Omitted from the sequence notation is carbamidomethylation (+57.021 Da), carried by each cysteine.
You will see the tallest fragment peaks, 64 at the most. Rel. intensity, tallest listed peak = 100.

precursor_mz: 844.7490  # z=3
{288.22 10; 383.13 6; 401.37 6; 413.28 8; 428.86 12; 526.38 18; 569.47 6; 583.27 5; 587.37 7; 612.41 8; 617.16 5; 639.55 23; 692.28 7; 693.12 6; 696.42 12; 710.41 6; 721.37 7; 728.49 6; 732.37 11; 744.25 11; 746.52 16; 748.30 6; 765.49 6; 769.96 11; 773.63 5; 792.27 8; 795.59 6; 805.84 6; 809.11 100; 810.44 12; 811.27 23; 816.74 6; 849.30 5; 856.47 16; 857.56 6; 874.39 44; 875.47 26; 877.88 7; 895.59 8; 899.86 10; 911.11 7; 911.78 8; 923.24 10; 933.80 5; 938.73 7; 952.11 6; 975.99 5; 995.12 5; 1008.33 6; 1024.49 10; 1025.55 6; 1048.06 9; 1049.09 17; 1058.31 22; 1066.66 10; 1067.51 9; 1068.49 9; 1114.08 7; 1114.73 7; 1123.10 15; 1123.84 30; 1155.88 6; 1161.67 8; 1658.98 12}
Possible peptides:
1) DVSVYSLFLNQNDYPGATFLPTA (prob. 60%)
Measured neutral mass: 2531.225 Da
Peak labels:
mz,ion
288.22,y3
746.52,b7-H2O
748.30,b13++
856.47,y9-H2O
857.56,y9-H2O M+1
874.39,y9
875.47,y9 M+1
1024.49,b9
1025.55,b9 M+1
1066.66,b19++
1114.08,b20-H2O++
1123.10,b20++
1658.98,b14

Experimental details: organism=Schizosaccharomyces pombe OY26. Sample conditions: strain: oy26; material: whole cell lysate; extract: in-gel digest with AspN. Digestion: Asp-N. Mass spectrometer LTQ Orbitrap Elite, fragmentation CID. Expect fragment mass errors of up to 0.5 m/z.